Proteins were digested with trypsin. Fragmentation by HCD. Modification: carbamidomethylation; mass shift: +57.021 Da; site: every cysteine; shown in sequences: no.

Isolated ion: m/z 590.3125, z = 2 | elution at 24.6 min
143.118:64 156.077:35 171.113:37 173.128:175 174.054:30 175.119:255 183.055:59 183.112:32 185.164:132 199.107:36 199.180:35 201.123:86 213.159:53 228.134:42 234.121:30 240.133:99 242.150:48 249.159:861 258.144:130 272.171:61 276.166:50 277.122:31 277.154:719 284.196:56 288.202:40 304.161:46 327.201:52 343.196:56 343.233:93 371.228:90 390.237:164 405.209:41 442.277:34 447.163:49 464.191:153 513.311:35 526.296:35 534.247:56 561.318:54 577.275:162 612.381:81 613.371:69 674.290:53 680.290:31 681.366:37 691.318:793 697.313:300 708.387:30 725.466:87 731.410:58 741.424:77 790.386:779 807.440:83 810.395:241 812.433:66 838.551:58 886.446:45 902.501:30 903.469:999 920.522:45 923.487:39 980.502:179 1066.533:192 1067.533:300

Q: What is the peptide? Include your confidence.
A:
1) LYLVNLCQ[+0.9840]R: 99%

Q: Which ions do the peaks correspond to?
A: y7 = 903.469 | a2 = 249.159 | y5 = 691.318 | y6 = 790.386 | b2 = 277.154 | y1 = 175.119 | y8 = 1066.533 | b3 = 390.237 | y4 = 577.275 | y3 = 464.191 | LV-CO internal = 185.164 | LV internal = 213.159 | y5-NH3 = 674.290 | LVN internal = 327.201 | y3-NH3 = 447.163 | y2 = 304.161 | y7-NH3 = 886.446 | NL internal = 228.134

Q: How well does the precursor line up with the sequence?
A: Calculated m/z 590.3132 implies an error of -1.1 ppm.